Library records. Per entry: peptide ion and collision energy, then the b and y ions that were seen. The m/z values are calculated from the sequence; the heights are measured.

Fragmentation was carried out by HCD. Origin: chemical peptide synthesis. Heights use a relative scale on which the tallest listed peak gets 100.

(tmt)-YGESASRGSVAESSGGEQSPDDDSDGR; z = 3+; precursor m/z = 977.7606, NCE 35
175.119	7	y1
232.140	100	y2
347.167	3	y3
393.234	10	b1
434.199	47	y4
438.670	3	y8^2+
450.255	3	b2
490.754	8	b7^2+
519.264	1	b8^2+
549.226	37	y5
562.780	3	b9^2+
579.298	10	b3
612.315	4	b10^2+
647.833	7	b11^2+
664.253	34	y6
666.330	4	b4
712.354	25	b12^2+
737.367	5	b5
755.870	7	b13^2+
779.280	4	y7
799.386	7	b14^2+
824.399	4	b6
827.897	6	b15^2+
856.408	7	b16^2+
876.333	25	y8
920.929	27	b17^2+
963.365	13	y9
980.500	2	b7
984.958	24	b18^2+
1028.474	24	b19^2+
1054.442	1	y21^2+
1077.001	1	b20^2+
1091.424	7	y10
1097.958	1	y22^2+
1133.476	2	y23^2+
1134.514	30	b21^2+
1176.992	10	y24^2+
1192.028	31	b22^2+
1220.466	2	y11
1223.622	3	b10
1241.513	3	y25^2+
1249.541	32	b23^2+
1270.024	9	y26^2+
1277.488	4	y12
1293.057	3	b24^2+
1294.659	2	b11
1334.509	7	y13
1350.571	33	b25^2+
1379.082	7	b26^2+
1421.541	5	y14
1423.702	3	b12
1508.573	8	y15
1510.734	1	b13
1637.616	1	y16
1708.653	2	y17
1951.775	1	y20

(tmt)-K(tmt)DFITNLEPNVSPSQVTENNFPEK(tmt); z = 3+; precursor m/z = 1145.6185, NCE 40
351.731	29	b2^2+
376.276	39	y1
425.265	14	b3^2+
481.807	14	b4^2+
505.318	5	y2
532.331	15	b5^2+
587.428	10	b1
589.353	60	b6^2+
602.371	100	y3
645.895	27	b7^2+
702.455	33	b2
710.416	38	b8^2+
749.440	25	y4
758.942	6	b9^2+
815.964	6	b10^2+
849.523	19	b3
863.482	12	y5
962.608	15	b4
977.525	12	y6
1063.655	7	b5
1106.568	8	y7
1177.698	33	b6
1207.616	18	y8
1290.782	14	b7
1306.684	6	y9
1419.825	23	b8
1618.827	3	y12

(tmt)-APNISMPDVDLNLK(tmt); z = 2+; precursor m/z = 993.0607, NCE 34
301.207	100	b1
376.276	43	y1
398.260	3	b2
489.360	21	y2
512.303	18	b3
571.835	3	y8^2+
603.403	20	y3
625.387	24	b4
712.419	29	b5
716.487	43	y4
831.514	12	y5
842.961	6	y13^2+
843.460	37	b6
930.582	17	y6
1045.609	2	y7
1055.539	10	b8
1142.662	39	y8
1154.608	2	b9
1269.635	7	b10
1273.702	5	y9
1360.734	8	y10
1382.719	1	b11
1684.914	3	y13

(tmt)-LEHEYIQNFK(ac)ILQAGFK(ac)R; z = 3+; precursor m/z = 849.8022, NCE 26
175.119	16	y1
345.224	11	y2
369.703	11	b4^2+
451.234	73	b5^2+
507.777	11	b6^2+
549.314	54	y4
571.806	49	b7^2+
620.352	64	y5
628.827	61	b8^2+
702.361	57	b9^2+
738.398	23	b4
748.410	75	y6
787.414	94	b10^2+
843.956	69	b11^2+
861.494	100	y7
900.498	17	b12^2+
974.578	69	y8
1000.046	19	b14^2+
1014.546	29	b6
1144.684	31	y9
1405.795	27	y11

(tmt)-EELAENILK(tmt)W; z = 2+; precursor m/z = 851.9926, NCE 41
205.097	1	y1
359.213	47	b1
488.255	98	b2
562.355	44	y2
601.339	58	b3
672.377	53	b4
675.439	28	y3
749.948	8	b9^2+
788.523	9	y4
801.419	63	b5
902.566	11	y5
915.462	100	b6
1028.546	33	b7
1031.609	7	y6
1102.646	6	y7
1141.630	19	b8
1215.730	3	y8
1344.772	6	y9

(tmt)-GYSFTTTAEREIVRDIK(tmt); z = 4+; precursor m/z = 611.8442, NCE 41
287.192	13	b1
376.276	100	y1
380.748	5	y4^2+
419.933	10	y8^3+
430.282	5	y5^2+
450.255	23	b2
462.947	3	y9^3+
486.626	2	y10^3+
486.824	15	y6^2+
489.360	41	y2
537.287	71	b3
551.345	13	y7^2+
553.991	3	y12^3+
587.674	3	y13^3+
604.387	23	y3
614.330	5	b14^3+
629.396	5	y8^2+
652.672	16	b15^3+
672.343	5	b10^2+
684.355	33	b4
693.917	3	y9^2+
720.062	3	y16^3+
729.435	7	y10^2+
736.865	7	b11^2+
785.403	13	b5
793.407	3	b12^2+
830.483	3	y12^2+
886.451	3	b6

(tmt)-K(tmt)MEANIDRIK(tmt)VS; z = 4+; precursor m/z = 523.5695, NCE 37
106.050	6	y1
205.118	3	y2
294.218	27	b1^2+
359.738	14	b2^2+
416.284	89	y5^2+
424.259	36	b3^2+
459.778	25	b4^2+
472.939	17	b8^3+
473.798	6	y6^2+
516.799	100	b5^2+
530.340	7	y7^2+
562.376	25	y3
573.341	19	b6^2+
622.880	26	y9^2+
630.855	72	b7^2+
675.460	19	y4
687.401	9	y10^2+
752.921	13	y11^2+
765.447	4	b9^2+

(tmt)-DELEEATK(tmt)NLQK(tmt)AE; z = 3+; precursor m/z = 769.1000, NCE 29
148.060	13	y1
345.197	89	b1
474.240	77	b2
576.355	66	y3
587.324	34	b3
644.903	17	y7^2+
687.879	85	b8^2+
695.427	53	y8^2+
704.414	51	y4
716.366	57	b4
730.945	100	y9^2+
744.901	72	b9^2+
795.467	89	y10^2+
801.443	59	b10^2+
817.498	26	y5
845.409	77	b5
859.988	47	y11^2+
865.472	47	b11^2+
916.530	59	y12^2+
931.541	49	y6
981.051	47	y13^2+

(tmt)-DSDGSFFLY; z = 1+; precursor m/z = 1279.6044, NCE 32
345.197	26	b1
432.229	8	b2
547.256	75	b3
604.278	17	b4
691.310	54	b5
838.378	79	b6
985.446	100	b7
1098.531	46	b8

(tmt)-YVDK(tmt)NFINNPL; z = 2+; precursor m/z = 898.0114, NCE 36
229.155	72	y2
343.198	7	y3
393.234	30	b1
492.302	17	b2
539.818	42	b5^2+
607.329	58	b3
613.353	94	b6^2+
669.895	40	b7^2+
726.916	95	b8^2+
783.938	100	b9^2+
832.464	8	b10^2+
964.587	4	b4
1078.630	12	b5
1188.694	6	y8
1225.698	11	b6
1338.782	6	b7
1452.825	10	b8
1566.868	5	b9

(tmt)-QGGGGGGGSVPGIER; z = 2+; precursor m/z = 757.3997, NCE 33
175.119	74	y1
304.162	5	y2
358.229	67	b1
415.250	19	b2
472.272	10	b3
529.293	10	b4
571.320	60	y5
586.315	9	b5
643.336	4	b6
670.388	4	y6
700.358	3	b7
814.442	9	y8
844.411	62	b9
928.485	9	y10
943.479	100	b10
985.506	9	y11
1042.528	10	y12
1097.554	13	b12
1099.549	21	y13
1156.571	80	y14
1210.638	5	b13
1339.680	26	b14

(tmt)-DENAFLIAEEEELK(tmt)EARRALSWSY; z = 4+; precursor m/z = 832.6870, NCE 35
182.081	6	y1
269.113	4	y2
345.197	6	b1
474.240	10	b2
555.296	19	y9^2+
570.328	6	y12^3+
588.283	33	b3
613.342	6	y13^3+
656.356	6	y14^3+
659.320	100	b4
699.371	6	y15^3+
742.385	2	y16^3+
766.064	12	y17^3+
803.759	19	y18^3+
806.388	88	b5
841.453	10	y19^3+
854.988	6	y12^2+
882.447	2	y7
890.476	2	y20^3+
919.472	50	b6
984.031	6	y14^2+
1032.556	6	b7
1048.552	12	y15^2+
1049.556	6	b23^3+
1110.078	2	b15^2+
1113.074	21	y16^2+
1148.592	54	y17^2+
1205.134	33	y18^2+
1261.676	12	y19^2+
1335.210	4	y20^2+